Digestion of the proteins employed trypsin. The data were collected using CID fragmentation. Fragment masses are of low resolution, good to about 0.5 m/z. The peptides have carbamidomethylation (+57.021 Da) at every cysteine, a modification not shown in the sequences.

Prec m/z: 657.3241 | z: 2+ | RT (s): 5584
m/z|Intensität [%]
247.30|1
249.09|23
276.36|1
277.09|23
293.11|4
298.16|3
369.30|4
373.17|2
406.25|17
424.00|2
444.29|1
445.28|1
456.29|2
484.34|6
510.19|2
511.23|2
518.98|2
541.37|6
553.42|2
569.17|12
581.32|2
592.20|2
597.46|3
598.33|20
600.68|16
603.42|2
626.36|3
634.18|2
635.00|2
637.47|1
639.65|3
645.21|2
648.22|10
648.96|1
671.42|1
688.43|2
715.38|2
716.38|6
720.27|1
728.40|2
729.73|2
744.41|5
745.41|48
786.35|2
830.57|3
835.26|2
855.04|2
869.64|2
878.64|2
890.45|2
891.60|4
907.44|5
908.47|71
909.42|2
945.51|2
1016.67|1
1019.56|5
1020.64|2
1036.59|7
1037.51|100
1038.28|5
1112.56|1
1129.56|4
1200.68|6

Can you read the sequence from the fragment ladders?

Precursor at m/z 657.3241 and 2+, hence neutral mass 1312.634 Da.

y series (read from the C-terminus; start 19.018, water plus a proton):
y? 298.16: +279.14 = a stretch of undetermined residues
y? 369.30: +71.14 = A
y? 484.34: +115.04 = D
y? 598.33: +113.99 = N
y? 745.41: +147.08 = F
y? 908.47: +163.06 = Y
y? 1037.51: +129.04 = E
y? 1200.68: +163.17 = Y
MH+ minus the last y ion: 112.96 = L/I

b ladder, read from the N-terminal end, beginning with a proton (1.007):
b2 277.09: +276.08 = tentatively E + F, or E + M(+15.99), or L/I + Y, order unknown
b3 406.25: +129.16 = E
b4 569.17: +162.92 = Y
b5 716.38: +147.21 = F
b7 945.51: +229.13 = tentatively D + N, or K/Q + T, order unknown
b9 1129.56: +184.05 = tentatively A + L/I, or P + S, order unknown
Interval from the last b ion to the full peptide (MH+ less H2O): 166.07 = a stretch of undetermined residues

From b 1129.56, y 298.16 and the neutral mass: 113.07 = L/I

That gives LYEYFNDAL[166.07]; these steps do not settle the rest. Leu and Ile weigh the same, so both are written L.

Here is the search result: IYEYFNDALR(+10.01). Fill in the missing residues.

The gap of 166.07 is R(+10.01), calculated 166.109.
Its calculated mass is 1312.633 Da, and the precursor gives 1312.634.

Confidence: 0.99
Fragment annotation: 249.09 -> a2, 277.09 -> b2, 298.16 -> y2, 369.30 -> y3, 373.17 -> y6^2, 406.25 -> b3, 484.34 -> y4, 541.37 -> a4, 569.17 -> b4, 598.33 -> y5, 600.68 -> y9^2, 648.22 -> parent-H2O^2, 688.43 -> a5, 716.38 -> b5, 745.41 -> y6, 908.47 -> y7, 909.42 -> y7 iso1, 945.51 -> b7, 1019.56 -> y8-H2O, 1020.64 -> y8-H2O iso1, 1037.51 -> y8, 1129.56 -> b9, 1200.68 -> y9